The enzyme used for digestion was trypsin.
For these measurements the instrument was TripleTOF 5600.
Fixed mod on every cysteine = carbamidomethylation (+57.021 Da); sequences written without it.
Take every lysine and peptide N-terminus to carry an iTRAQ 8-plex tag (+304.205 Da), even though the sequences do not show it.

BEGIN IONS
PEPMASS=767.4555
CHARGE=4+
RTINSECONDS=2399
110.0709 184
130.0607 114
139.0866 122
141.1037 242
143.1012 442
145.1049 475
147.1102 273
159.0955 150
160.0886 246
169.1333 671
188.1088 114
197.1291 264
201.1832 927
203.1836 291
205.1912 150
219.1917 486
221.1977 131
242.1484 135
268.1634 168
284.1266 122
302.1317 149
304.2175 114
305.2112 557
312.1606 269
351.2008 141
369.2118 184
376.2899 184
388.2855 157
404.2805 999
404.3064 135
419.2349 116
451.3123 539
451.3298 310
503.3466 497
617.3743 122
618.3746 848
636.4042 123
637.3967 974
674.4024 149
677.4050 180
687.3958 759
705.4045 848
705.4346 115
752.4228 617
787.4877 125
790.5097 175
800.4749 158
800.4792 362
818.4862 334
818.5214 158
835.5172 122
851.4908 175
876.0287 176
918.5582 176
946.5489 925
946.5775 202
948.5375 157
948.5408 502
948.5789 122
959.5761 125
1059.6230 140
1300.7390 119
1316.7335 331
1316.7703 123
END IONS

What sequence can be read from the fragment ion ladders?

The precursor's neutral mass is 3065.793 Da, given m/z 767.4555 and charge 4+.

The y ladder begins at 19.018 (water plus a proton) and is read from the C-terminus:
y1 451.3123: +432.2945 = K(+304.21)
y2 637.3967: +186.0844 = W
y3 752.4228: +115.0261 = D
y4 851.4908: +99.0680 = V
y5 948.5408: +97.0500 = P
y? 1316.7335: +368.1927 = an open gap
Spacing between the final y ion and MH+: 1750.07 = an open gap

b series (read from the N-terminus; start 1.007, a proton):
b1 404.2805: +403.2732 = V with the terminal +304.21
b2 503.3466: +99.0661 = V
b3 618.3746: +115.0280 = D
b4 705.4045: +87.0299 = S
b5 818.4862: +113.0817 = L/I
b6 946.5489: +128.0627 = Q
b7 1059.6230: +113.0741 = L/I

From b 1059.6230, y 1316.7335 and the neutral mass: 691.45 = an open gap

That gives VVDSLQL{691.45}{368.1927}PVDWK; these steps do not settle the rest. Leu and Ile weigh the same, so both are written L.

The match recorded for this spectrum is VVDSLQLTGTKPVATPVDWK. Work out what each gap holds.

- TGTK(itraq8): calculated 691.417, observed 691.45
- PVAT: calculated 368.206, observed 368.1927
Total: 3065.789 Da calculated, 3065.793 Da from the precursor.

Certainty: 99%
Peaks accounted for:
| m/z | ion |
|---|---|
| 451.3123 | y1 |
| 637.3967 | y2 |
| 752.4228 | y3 |
| 851.4908 | y4 |
| 948.5408 | y5 |
| 1316.7335 | y9 |
| 617.3743 | y11+++ |
| 404.2805 | b1 |
| 503.3466 | b2 |
| 618.3746 | b3 |
| 705.4045 | b4 |
| 818.4862 | b5 |
| 946.5489 | b6 |
| 1059.6230 | b7 |
| 876.0287 | b11++ |
| 687.3958 | b4-H2O |
| 800.4792 | b5-H2O |
| 1300.7390 | b10-H2O |
| 376.2899 | a1 |
| 918.5582 | a6 |
| 169.1333 | int(PV-CO) |
| 197.1291 | int(PV) |
| 242.1484 | int(LQ) |
| 268.1634 | int(PVA) |
| 302.1317 | int(VDS) |
| 369.2118 | int(PVAT) |
| 305.2112 | whole tag |